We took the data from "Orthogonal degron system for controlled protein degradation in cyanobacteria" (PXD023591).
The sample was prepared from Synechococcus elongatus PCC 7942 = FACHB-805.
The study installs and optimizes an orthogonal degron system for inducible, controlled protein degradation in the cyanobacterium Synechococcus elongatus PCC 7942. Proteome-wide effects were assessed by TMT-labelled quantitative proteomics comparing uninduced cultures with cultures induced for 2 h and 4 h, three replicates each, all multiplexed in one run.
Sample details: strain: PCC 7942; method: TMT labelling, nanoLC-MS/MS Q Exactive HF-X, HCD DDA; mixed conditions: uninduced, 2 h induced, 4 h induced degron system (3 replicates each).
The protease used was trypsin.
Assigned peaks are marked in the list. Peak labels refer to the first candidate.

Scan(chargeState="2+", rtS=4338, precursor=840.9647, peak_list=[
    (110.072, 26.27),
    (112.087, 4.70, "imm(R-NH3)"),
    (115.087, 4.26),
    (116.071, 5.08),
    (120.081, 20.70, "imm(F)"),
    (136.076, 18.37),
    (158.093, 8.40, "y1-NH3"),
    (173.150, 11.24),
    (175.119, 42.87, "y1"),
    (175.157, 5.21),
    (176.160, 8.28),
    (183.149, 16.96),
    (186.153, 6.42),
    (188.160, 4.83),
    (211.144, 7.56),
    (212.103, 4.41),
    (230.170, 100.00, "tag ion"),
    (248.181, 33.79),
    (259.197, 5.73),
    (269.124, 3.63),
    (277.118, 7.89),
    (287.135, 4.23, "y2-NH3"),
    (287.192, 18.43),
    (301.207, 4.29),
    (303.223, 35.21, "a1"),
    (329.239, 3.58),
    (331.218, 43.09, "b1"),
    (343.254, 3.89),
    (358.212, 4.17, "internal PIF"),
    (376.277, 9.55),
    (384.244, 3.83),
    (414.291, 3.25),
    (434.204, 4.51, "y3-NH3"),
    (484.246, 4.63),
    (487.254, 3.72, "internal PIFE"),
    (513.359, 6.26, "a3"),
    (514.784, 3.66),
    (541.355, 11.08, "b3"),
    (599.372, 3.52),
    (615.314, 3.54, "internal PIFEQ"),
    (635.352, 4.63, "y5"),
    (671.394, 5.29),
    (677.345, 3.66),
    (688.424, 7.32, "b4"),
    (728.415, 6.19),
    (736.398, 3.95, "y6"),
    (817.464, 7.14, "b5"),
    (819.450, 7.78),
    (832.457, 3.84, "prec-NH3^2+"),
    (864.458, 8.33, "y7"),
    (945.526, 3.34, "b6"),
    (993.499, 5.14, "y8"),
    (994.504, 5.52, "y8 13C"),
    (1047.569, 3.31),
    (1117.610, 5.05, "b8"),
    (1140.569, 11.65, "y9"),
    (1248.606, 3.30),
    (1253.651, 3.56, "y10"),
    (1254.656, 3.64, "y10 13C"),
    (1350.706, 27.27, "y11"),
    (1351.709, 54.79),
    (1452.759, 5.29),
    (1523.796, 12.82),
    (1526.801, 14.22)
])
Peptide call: (tmt)-TPIFEQTALFER [99%]
Molecular formula: C75[13C]4H122N17[15N]O22 | Precursor mass error: +3.7 ppm | Explained intensity: 53% | Backbone bonds with an ion: 9 of 11 | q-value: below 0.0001 | Observed mass: 1679.915 Da | Stretches of unproven order: L9-E11